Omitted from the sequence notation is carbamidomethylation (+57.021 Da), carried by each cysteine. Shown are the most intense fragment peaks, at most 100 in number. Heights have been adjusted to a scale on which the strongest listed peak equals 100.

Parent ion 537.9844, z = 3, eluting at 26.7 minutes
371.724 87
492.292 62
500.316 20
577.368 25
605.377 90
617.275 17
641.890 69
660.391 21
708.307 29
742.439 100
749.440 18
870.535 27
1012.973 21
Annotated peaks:
m/z 492.292: y4
m/z 605.377: y5
m/z 742.439: y6
m/z 371.724: y6 2+
m/z 870.535: y7
m/z 577.368: y10 2+
m/z 641.890: y11 2+
m/z 749.440: y13 2+
What it could be: {"NSKEVALKHLAFVR": 0.99}
Modified residues: none
Share of listed intensity explained: 82%
Backbone bonds with an ion: 7 of 13
Residues the ladder does not order: S2-K3, V5-L7, A11-R14

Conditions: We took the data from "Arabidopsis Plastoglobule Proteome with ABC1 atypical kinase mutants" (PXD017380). Origin (species): Arabidopsis thaliana. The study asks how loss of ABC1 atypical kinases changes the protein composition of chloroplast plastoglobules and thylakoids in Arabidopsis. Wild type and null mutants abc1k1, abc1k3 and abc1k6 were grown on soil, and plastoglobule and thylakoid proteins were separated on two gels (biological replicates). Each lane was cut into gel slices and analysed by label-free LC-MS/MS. Sample conditions: strain: Col-0; time: 2.5 weeks growth; medium: soil, 16 hour photoperiod. The protease used was trypsin. MS instrument: Q Exactive.